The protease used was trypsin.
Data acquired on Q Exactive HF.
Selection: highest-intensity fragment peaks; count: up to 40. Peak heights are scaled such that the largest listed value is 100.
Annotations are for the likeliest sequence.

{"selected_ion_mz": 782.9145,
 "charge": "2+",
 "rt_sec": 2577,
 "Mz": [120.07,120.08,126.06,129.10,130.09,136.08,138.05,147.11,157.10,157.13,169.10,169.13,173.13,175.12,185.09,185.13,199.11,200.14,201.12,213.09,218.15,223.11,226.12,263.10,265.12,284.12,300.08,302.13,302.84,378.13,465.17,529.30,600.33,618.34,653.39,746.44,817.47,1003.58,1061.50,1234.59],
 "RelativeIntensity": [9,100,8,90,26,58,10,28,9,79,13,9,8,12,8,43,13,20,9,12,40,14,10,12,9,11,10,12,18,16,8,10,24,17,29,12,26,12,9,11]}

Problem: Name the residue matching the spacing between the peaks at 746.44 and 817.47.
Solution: The residue matching the gap of 71.03 is alanine (A), residue mass 71.04.

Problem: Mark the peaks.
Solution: immonium F = 120.08; y1-H2O = 129.10; y1-NH3 = 130.09; y1 = 147.11; a2 = 157.13; b2 = 185.13; y2-H2O = 200.14; y2-NH3 = 201.12; y2 = 218.15; FD internal = 263.10; DSV-H2O internal = 284.12; DSV internal = 302.13; FDD internal = 378.13; y6-H2O = 600.33; y6 = 618.34; y7 = 746.44; y8 = 817.47; y10 = 1003.58

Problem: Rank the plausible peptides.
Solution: ALFDDSVAKTEAVAK
Estimated confidence: 99%

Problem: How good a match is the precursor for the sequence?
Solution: The computed m/z is 782.9145; the error is therefore 0.0 ppm.

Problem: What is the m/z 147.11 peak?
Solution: The ion observed at m/z 147.11 is y1. It represents the last residue (K), charge 1+.